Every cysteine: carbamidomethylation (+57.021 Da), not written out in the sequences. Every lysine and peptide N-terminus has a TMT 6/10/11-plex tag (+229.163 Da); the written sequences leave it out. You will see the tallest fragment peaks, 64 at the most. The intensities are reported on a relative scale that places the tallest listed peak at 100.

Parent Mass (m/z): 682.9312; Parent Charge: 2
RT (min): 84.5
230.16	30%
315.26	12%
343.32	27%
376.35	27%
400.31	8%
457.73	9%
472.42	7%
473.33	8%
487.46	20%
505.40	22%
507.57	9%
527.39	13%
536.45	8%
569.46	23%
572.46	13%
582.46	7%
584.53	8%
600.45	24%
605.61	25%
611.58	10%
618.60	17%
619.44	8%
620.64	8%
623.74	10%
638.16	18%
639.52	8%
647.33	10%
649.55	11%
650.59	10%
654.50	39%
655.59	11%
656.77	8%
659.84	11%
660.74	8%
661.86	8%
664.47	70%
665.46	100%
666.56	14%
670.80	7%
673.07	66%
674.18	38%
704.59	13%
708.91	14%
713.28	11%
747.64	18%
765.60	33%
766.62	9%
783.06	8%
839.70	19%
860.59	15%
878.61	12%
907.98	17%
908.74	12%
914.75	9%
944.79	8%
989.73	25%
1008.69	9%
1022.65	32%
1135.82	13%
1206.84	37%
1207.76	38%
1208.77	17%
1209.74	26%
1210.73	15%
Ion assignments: 376.35 = y(1)+ | 505.40 = y(2)+ | 618.60 = y(3)+ | 765.60 = y(4)+ | 878.61 = y(5)+ | 1022.65 = y(7)+ | 343.32 = b(1)+ | 400.31 = b(2)+ | 487.46 = b(3)+ | 600.45 = b(4)+ | 747.64 = b(5)+ | 860.59 = b(6)+ | 989.73 = b(7)+ | 582.46 = b(4)-H2O+ | 315.26 = a(1)+ | 572.46 = a(4)+ | 619.44 = y(3)+ isotope | 766.62 = y(4)+ isotope
Potential peptides:
1. LGSIFLEK, probability 99%
Modified residues: only the fixed ones | Molecular formula: C59[13C]8H111N11[15N]2O16 | Calculated monoisotopic mass: 1363.8481 Da | Precursor error: -0.2 ppm | Matched intensity: 27% | Observed mass: 1363.848 Da | Order not fixed by the main ion series: none

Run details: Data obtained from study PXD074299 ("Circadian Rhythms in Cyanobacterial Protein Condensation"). The sample derives from Synechococcus elongatus PCC 7942 = FACHB-805. Experimental condition: strain: PCC 7942; time: dusk; extract: insoluble pellet fraction. Digested with trypsin. Which instrument and fragmentation? Orbitrap Fusion Lumos and CID. Fragment masses are of low resolution, good to about 0.5 m/z.